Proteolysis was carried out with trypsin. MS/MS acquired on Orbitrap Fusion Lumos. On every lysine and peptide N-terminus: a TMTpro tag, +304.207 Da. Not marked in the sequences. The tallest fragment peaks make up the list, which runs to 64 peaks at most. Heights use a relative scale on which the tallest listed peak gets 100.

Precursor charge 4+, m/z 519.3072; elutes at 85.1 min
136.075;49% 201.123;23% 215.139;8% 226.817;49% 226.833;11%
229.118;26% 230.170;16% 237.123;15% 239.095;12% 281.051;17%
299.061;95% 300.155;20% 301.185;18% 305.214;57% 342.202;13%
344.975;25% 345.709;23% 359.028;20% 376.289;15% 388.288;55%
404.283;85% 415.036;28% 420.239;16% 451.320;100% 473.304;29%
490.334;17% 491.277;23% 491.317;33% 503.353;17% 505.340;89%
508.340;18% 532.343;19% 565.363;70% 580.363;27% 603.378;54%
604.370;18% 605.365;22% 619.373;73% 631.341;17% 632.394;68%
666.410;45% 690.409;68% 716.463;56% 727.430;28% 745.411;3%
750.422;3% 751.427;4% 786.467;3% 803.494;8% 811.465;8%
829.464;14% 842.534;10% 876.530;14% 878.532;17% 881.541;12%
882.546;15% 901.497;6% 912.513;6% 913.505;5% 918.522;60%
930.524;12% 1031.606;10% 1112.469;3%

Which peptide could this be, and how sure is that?
VSQALDILTYTNK
Confidence in the match: 99%

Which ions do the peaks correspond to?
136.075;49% [imm. Y] 201.123;23% [none] 215.139;8% [none] 226.817;49% [none] 226.833;11% [none]
229.118;26% [none] 230.170;16% [none] 237.123;15% [none] 239.095;12% [none] 281.051;17% [none]
299.061;95% [none] 300.155;20% [int(ALD)] 301.185;18% [none] 305.214;57% [cleaved tag] 342.202;13% [int(LDI)]
344.975;25% [none] 345.709;23% [none] 359.028;20% [none] 376.289;15% [a1] 388.288;55% [none]
404.283;85% [b1] 415.036;28% [none] 420.239;16% [none] 451.320;100% [y1] 473.304;29% [b2-H2O]
490.334;17% [none] 491.277;23% [none] 491.317;33% [b2] 503.353;17% [none] 505.340;89% [none]
508.340;18% [none] 532.343;19% [none] 565.363;70% [y2] 580.363;27% [none] 603.378;54% [none]
604.370;18% [none] 605.365;22% [none] 619.373;73% [b3] 631.341;17% [none] 632.394;68% [none]
666.410;45% [y3] 690.409;68% [b4] 716.463;56% [none] 727.430;28% [none] 745.411;3% [none]
750.422;3% [none] 751.427;4% [none] 786.467;3% [b5-NH3] 803.494;8% [b5] 811.465;8% [y4-H2O]
829.464;14% [none] 842.534;10% [none] 876.530;14% [none] 878.532;17% [none] 881.541;12% [none]
882.546;15% [none] 901.497;6% [b6-NH3] 912.513;6% [y5-H2O] 913.505;5% [none] 918.522;60% [b6]
930.524;12% [y5] 1031.606;10% [b7] 1112.469;3% [none]

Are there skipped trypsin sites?
Missed cleavages: none.

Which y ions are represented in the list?
y1, y2, y3 and y5.

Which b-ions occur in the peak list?
b1, b2, b3, b4, b5, b6 and b7.

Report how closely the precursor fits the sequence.
Theory gives m/z 519.3065; the error is then +1.4 ppm.